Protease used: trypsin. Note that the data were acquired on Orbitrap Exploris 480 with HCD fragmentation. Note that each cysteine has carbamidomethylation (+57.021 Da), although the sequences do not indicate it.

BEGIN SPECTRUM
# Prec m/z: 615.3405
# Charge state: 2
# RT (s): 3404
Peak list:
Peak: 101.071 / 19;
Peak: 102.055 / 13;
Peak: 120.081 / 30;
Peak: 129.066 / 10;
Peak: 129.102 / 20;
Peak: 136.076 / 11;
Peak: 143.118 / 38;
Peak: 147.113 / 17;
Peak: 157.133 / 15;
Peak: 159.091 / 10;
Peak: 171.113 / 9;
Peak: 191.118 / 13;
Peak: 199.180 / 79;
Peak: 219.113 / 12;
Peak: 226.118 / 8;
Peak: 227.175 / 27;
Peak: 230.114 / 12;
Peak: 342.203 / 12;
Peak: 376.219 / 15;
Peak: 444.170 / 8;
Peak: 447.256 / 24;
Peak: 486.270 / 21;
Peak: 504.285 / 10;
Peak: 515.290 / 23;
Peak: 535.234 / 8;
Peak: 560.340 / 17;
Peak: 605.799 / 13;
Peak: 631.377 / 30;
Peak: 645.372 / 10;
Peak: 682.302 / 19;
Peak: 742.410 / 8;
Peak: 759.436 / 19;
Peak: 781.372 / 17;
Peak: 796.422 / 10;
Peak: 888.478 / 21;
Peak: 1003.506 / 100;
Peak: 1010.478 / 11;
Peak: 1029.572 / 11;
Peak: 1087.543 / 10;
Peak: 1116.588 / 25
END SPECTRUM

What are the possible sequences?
{"ILDEQAIAGATK": "high, 99%"}

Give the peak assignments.
Q immonium (101.071); E immonium (102.055); int. AG (129.066); y(1)-H2O (129.102); y(1) (147.113); a(2) (199.180); b(2) (227.175); int. GAT (230.114); b(3) (342.203); y(4) (376.219); int. DEQA (444.170); y(5) (447.256); y(6) (560.340); y(7) (631.377); y(8)-NH3 (742.410); y(8) (759.436); y(9) (888.478); y(10) (1003.506); y(11) (1116.588)

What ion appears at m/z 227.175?
The signal at m/z 227.175 corresponds to b(2), namely the first 2 residues (IL), charge 1+.

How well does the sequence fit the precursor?
+0.1 ppm, based on a calculated m/z of 615.3404.